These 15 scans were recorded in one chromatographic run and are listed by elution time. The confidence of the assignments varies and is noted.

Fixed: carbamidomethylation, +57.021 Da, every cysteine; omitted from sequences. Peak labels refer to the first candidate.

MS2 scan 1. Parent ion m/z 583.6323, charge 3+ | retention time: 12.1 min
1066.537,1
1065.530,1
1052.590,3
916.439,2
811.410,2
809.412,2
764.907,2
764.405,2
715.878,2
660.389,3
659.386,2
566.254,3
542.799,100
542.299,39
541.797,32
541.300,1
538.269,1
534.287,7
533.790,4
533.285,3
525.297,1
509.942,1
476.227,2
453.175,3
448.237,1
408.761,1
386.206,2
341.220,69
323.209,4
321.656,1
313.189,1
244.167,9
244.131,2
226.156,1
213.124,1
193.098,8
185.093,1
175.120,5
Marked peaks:
244.167	y2+ +PK
1052.590	y12+
715.878	y16++
764.405	y17++ +P
509.942	y17+++
476.227	b10++
226.156	y2-H2O+
193.098	a2+
764.907	y17++ iso1
Interpretation: GYPSGPHPSAGAGPVATPK selected as M+1 (prob. 0.80); else another sequence or form (prob. 0.20)

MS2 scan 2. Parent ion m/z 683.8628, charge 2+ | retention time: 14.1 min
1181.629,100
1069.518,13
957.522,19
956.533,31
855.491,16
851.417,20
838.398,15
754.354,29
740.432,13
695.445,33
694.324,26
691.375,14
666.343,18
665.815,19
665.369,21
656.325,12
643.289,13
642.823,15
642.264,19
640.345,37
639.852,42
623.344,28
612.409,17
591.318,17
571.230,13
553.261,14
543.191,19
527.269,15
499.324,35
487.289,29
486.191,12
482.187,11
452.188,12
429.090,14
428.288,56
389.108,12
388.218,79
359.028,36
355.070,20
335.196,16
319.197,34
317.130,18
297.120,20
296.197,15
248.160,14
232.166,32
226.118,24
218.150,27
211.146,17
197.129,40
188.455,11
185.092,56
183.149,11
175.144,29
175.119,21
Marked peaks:
218.150	y2+ +AK
428.288	y4+ +PI
499.324	y5+ +A
695.445	y7+ +PV
855.491	y8+ +C
956.533	y9+ +T
1181.629	y11+ +PQ
591.318	y11++
639.852	y12++ +P
185.092	b2+ +SP
Interpretation: SPPQTCPVAPIAK selected as M+1 (prob. 0.99)

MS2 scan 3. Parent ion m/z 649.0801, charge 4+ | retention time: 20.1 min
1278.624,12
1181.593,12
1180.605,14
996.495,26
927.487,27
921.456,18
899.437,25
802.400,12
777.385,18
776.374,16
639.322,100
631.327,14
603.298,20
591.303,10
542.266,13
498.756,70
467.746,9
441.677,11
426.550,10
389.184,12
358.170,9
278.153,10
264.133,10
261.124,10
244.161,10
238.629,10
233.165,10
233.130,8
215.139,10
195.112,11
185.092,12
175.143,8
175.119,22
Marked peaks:
175.119	y1+ +R
603.298	y5+
802.400	y7+ +AQ
899.437	y8+ +P
996.495	y9+ +P
498.756	y9++
542.266	y10++ +S
1180.605	y11+ +P
639.322	y12++ +P
426.550	y12+++
927.487	b9+
776.374	y14-NH3++
185.092	internal SP
195.112	internal PP
233.130	internal PY-CO
261.124	internal PY
389.184	internal PYQ
Interpretation: GKVQGQELSPYQPPSPPAQSGFHR selected as M+1 (prob. 0.90)

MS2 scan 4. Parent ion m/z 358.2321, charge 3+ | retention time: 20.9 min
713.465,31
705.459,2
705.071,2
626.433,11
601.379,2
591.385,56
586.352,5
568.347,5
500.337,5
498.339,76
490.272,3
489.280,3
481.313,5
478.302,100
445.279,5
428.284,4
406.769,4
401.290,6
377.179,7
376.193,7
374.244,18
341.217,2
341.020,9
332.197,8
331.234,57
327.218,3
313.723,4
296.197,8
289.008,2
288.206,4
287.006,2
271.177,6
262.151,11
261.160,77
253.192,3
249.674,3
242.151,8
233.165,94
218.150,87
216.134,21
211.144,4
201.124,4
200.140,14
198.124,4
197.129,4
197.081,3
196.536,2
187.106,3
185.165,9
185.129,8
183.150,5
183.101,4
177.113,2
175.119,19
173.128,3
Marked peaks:
175.119	y1+ +R
288.206	y2+ +L
401.290	y3+ +I
498.339	y4+ +P
249.674	y4++
626.433	y5+ +K
313.723	y5++
713.465	y6+ +S
406.769	y7++ +V
261.160	b2+ +FI
271.177	y2-NH3+
481.313	y4-NH3+
233.165	a2+
428.284	internal IVSK
Interpretation: FIVSKPILR (prob. 0.99)

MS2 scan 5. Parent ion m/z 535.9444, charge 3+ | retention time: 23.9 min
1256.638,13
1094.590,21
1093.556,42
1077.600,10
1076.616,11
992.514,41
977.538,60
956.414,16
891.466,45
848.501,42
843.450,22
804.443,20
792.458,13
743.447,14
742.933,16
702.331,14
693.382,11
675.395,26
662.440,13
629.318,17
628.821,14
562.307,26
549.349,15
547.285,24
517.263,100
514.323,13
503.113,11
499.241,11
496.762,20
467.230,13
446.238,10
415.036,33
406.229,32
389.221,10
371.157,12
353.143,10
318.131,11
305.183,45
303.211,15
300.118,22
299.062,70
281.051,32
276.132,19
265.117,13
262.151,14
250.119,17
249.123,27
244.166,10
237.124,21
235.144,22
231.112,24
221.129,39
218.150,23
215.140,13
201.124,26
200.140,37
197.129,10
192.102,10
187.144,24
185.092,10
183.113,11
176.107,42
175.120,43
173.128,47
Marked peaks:
175.120	y1+ +R
303.211	y2+ +K
562.307	y4+ +QM
675.395	y5+ +L
804.443	y6+ +E
891.466	y7+ +S
446.238	y7++
992.514	y8+ +T
496.762	y8++
1093.556	y9+ +T
547.285	y9++
1256.638	y10+ +Y
628.821	y10++
249.123	b2+ +FT
231.112	b2-H2O+
221.129	a2+
300.118	internal TSE-H2O
318.131	internal TSE
629.318	y10++ iso1
Interpretation: FTVYTTSELQMKR selected as M+2 (prob. 0.99)

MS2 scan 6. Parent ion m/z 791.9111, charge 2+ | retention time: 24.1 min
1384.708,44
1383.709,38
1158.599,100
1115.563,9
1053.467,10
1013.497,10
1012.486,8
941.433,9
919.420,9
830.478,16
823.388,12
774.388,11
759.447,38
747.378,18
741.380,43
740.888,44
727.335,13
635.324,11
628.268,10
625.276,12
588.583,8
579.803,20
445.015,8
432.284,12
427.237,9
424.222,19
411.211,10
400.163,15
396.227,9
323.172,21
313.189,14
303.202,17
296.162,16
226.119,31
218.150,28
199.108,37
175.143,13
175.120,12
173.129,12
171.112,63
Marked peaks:
218.150	y2+ +AK
432.284	y4+ +TI
759.447	y7+ +PMV
830.478	y8+ +A
1158.599	y11+ +PCA
579.803	y11++
1383.709	y13+ +PQ
740.888	y14++ +P
199.108	b2+ +TP
296.162	b3+ +P
424.222	b4+ +Q
823.388	b8+
635.324	y12-NH3++
171.112	a2+
396.227	a4+
226.119	internal PQ
323.172	internal PPQ
400.163	internal PCAA
625.276	internal PQPCAA
1384.708	y13+ iso1
Interpretation: TPPQPCAAPMVTIAK selected as M+1 (prob. 0.99)

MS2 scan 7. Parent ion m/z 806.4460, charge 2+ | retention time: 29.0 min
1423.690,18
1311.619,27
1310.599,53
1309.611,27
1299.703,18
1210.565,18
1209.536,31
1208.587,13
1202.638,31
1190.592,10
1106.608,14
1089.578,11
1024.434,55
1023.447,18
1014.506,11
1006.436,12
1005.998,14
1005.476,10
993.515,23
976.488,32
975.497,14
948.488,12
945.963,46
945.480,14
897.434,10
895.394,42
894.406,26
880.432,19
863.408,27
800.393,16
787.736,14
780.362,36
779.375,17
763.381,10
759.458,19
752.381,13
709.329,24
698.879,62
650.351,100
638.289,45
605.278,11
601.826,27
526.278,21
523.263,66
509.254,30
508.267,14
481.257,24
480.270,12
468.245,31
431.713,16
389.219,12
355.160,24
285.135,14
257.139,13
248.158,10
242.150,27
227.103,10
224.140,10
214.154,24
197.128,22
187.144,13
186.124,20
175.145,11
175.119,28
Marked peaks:
248.158	y2+ +TK
759.458	y7+
1202.638	y11+
601.826	y11++
1299.703	y12+ +P
650.351	y12++
698.879	y13++ +P
197.128	b2-H2O+
187.144	a2+
Interpretation: TLPPPCSVPTVTITK selected as M+1 (prob. 0.75); else another sequence or form (prob. 0.25)

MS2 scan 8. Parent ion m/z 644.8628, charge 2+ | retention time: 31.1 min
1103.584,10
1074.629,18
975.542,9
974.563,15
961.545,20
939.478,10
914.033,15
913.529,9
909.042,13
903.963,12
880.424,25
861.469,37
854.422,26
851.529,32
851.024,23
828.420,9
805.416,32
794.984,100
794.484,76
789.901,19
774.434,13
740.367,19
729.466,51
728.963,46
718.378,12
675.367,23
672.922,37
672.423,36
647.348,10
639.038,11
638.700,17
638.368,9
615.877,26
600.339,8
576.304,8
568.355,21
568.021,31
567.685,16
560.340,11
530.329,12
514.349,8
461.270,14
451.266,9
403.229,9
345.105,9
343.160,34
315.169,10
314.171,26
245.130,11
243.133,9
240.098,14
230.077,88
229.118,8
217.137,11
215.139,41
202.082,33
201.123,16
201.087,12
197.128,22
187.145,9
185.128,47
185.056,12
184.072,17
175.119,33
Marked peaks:
461.270	y4+
560.340	y5+ +V
675.367	y6+ +D
774.434	y7+ +V
861.469	y8+ +S
1103.584	y10+ +EL
185.128	b2+ +LA
314.171	b3+ +E
Interpretation: LAELSVDVSNIK selected as M+1 (prob. 0.90)

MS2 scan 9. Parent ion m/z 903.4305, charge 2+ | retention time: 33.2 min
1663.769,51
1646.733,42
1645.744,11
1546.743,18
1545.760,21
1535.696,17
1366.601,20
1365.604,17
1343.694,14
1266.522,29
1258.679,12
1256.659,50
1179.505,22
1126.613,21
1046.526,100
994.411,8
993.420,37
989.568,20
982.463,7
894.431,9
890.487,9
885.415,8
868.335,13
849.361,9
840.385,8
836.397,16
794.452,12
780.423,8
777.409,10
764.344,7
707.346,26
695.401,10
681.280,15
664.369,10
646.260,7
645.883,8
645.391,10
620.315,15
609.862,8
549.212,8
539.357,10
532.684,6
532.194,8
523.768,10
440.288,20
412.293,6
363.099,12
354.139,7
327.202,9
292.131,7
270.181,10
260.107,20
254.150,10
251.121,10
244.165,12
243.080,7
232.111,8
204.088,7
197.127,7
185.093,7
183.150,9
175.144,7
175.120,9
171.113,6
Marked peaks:
175.120	y1+ +R
620.315	y5+
707.346	y6+ +S
836.397	y7+ +E
1046.526	y9+ +PL
523.768	y9++
1256.659	y11+ +PL
1343.694	y12+ +S
1545.760	y14+ +SD
260.107	b2+ +VC
646.260	b6+
232.111	a2+
894.431	precursor-NH3++
363.099	internal CSD
Interpretation: VCSDSPLPLESPNFSR selected as M+1 (prob. 0.99)

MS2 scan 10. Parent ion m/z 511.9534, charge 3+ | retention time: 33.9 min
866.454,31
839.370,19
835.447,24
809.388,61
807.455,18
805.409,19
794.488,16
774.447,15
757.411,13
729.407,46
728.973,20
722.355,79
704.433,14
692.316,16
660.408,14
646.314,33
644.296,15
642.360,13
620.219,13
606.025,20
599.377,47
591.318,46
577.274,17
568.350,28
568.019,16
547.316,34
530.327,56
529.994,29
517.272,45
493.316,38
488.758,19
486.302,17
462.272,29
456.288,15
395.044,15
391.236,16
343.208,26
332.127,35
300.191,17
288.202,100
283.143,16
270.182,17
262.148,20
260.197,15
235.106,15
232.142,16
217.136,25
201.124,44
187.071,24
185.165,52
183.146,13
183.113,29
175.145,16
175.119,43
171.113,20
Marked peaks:
175.119	y1+ +R
288.202	y2+ +I
517.272	y5+ +GGD
646.314	y6+ +E
547.316	b5+
660.408	b6+ +I
774.447	b7+ +N
757.411	b7-NH3+
Interpretation: KGTFLINLEGGDIR selected as M+1 (prob. 0.99)

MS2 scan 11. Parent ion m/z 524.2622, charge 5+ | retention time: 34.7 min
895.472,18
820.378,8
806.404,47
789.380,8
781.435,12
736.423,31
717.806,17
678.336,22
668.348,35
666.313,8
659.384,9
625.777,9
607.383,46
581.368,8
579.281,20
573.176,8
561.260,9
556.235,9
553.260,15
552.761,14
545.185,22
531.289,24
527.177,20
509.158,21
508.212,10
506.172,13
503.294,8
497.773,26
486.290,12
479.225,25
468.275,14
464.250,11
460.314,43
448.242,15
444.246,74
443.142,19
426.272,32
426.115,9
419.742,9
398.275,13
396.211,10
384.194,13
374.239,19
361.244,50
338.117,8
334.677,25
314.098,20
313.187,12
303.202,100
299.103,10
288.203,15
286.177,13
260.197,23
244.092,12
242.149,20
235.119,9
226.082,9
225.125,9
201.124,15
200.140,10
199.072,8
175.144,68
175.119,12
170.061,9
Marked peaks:
175.119	y1+ +R
288.203	y2+ +L
531.289	y4+ +NE
668.348	y5+ +H
334.677	y5++
781.435	y6+ +L
895.472	y7+ +N
448.242	y7++
497.773	y8++ +V
820.378	b7+
479.225	b8++ +H
552.761	b9++ +F
666.313	b11++ +IN
553.260	b9++ iso1
Interpretation: LPHEEDVHFINEYVNLHNELR (prob. 0.99)

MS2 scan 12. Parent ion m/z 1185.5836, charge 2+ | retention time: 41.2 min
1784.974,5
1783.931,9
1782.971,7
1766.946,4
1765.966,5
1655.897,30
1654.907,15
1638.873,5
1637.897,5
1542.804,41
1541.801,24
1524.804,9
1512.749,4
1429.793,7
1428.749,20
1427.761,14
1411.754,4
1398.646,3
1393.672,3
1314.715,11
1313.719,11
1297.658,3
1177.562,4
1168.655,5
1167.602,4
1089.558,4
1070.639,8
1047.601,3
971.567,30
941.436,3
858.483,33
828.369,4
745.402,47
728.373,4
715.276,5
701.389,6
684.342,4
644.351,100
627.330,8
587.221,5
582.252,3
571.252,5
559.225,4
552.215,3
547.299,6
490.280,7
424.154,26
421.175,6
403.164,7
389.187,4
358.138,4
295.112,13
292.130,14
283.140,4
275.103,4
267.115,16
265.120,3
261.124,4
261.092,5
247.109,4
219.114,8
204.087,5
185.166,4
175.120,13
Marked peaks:
175.120	y1+ +R
490.280	y4+ +PAF
547.299	y5+ +G
644.351	y6+ +P
745.402	y7+ +T
858.483	y8+ +L
971.567	y9+ +I
1070.639	y10+ +V
1313.719	y12+ +EN
1427.761	y13+ +N
1541.801	y14+ +N
1654.907	y15+ +L
1782.971	y16+ +Q
295.112	b2+ +YM
424.154	b3+ +E
587.221	b4+ +Y
715.276	b5+ +Q
828.369	b6+ +L
627.330	y6-NH3+
728.373	y7-NH3+
1524.804	y14-NH3+
1637.897	y15-NH3+
267.115	a2+
559.225	a4+
219.114	internal AF
261.092	internal ME
292.130	internal YQ
358.138	internal NNE
403.164	internal EYQ-H2O
421.175	internal EYQ
552.215	internal MEYQ
1314.715	y12+ iso1
1542.804	y14+ iso1
1655.897	y15+ iso1
Interpretation: YMEYQLNNENVILTPGPAFR selected as M+1 (prob. 0.85); else YMEYQLNNEN(+0.98)VILTPGPAFR (prob. 0.05); else YMEYQLNN(+0.98)ENVILTPGPAFR (prob. 0.05)

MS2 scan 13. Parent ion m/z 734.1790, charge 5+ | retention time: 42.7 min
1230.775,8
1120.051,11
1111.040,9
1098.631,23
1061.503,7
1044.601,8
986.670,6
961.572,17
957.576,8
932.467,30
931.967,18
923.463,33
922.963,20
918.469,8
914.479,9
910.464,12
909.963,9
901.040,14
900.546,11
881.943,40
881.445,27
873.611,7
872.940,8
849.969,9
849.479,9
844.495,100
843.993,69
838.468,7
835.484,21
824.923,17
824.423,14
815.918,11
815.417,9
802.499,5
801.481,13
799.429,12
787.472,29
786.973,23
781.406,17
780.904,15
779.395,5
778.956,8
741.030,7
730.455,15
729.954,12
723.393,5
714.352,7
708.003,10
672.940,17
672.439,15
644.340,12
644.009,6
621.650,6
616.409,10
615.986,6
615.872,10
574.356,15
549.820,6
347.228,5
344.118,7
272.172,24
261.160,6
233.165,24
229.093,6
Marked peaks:
347.228	y3+ +SLK
574.356	y6+ +AGV
801.481	y8+ +NI
900.546	y9+ +V
957.576	y10+ +G
1044.601	y11+ +S
1120.051	b21++
1061.503	b20-H2O++
1111.040	b21-H2O++
Interpretation: LGVHPLSCHGWILGEHGDSSVPVWSGVNIAGVSLK selected as M+2 (prob. 0.60); else another sequence or form (prob. 0.40)

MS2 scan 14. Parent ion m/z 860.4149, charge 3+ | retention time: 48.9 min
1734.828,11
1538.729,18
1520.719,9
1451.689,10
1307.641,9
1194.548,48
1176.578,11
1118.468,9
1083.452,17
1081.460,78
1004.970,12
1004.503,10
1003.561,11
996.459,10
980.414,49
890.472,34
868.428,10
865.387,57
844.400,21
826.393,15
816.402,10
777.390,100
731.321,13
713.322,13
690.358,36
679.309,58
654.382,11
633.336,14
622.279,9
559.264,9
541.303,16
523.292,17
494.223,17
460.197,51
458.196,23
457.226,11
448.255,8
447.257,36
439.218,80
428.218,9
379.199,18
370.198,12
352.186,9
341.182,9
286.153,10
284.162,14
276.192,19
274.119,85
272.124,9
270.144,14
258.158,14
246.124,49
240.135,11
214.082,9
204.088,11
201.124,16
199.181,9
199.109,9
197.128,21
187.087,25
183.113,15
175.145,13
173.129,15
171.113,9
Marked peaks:
379.199	y3+ +TMK
494.223	y4+ +D
622.279	y5+ +Q
679.309	y6+ +G
865.387	y7+ +W
980.414	y8+ +D
1081.460	y9+ +T
1194.548	y10+ +L
1307.641	y11+ +L
1451.689	y13+ +GS
1538.729	y14+ +S
1734.828	y16+ +PV
274.119	b2+ +SW
460.197	b3+ +W
559.264	b4+ +V
731.321	b6+ +GD
844.400	b7+ +I
1520.719	y14-H2O+
826.393	b7-H2O+
246.124	a2+
816.402	a7+
173.129	internal SL-CO
183.113	internal SL-H2O
197.128	internal PV
201.124	internal SL
258.158	internal WV-CO
272.124	internal VGD
284.162	internal PVS
286.153	internal WV
341.182	internal PVSG
Interpretation: SWWVGDIPVSGSLLTDWGQDTMK selected as M+1 (prob. 0.99)

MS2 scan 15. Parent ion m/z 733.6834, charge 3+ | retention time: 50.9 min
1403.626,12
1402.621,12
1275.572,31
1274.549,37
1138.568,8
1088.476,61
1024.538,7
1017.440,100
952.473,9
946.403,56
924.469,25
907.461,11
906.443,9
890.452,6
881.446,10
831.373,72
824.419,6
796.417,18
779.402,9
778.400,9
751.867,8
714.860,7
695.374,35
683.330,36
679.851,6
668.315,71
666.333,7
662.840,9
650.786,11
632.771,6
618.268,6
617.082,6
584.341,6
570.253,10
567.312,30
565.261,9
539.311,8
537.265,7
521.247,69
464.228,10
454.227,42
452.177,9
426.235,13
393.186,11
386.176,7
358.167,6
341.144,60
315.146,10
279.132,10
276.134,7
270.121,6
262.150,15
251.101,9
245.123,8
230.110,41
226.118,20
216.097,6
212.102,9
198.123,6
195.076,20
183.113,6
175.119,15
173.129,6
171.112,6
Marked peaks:
175.119	y1+ +R
262.150	y2+ +S
393.186	y3+ +M
464.228	y4+ +A
521.247	y5+ +G
668.315	y6+ +F
831.373	y7+ +Y
946.403	y8+ +D
1017.440	y9+ +A
1088.476	y10+ +A
1274.549	y11+ +W
1402.621	y12+ +Q
230.110	b2+ +TQ
570.253	b5+ +PQD
683.330	b6+ +L
796.417	b7+ +I
924.469	b8+ +Q
245.123	y2-NH3+
212.102	b2-H2O+
778.400	b7-H2O+
779.402	b7-NH3+
907.461	b8-NH3+
198.123	internal QP-CO
226.118	internal QP
276.134	internal FGA
315.146	internal QW
341.144	internal PQD
454.227	internal PQDL
567.312	internal PQDLI
1403.626	y12+ iso1
Interpretation: TQPQDLIQWAADYFGAMSR selected as M+1 (prob. 0.99)

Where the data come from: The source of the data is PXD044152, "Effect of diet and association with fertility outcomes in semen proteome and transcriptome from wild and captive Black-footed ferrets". The sample comes from Mustela nigripes. Conditions of this sample: material: semen (pooled by diet group); method: C18 nanoLC 60 min, Orbitrap Exploris 480, data-dependent acquisition. The digestion used trypsin.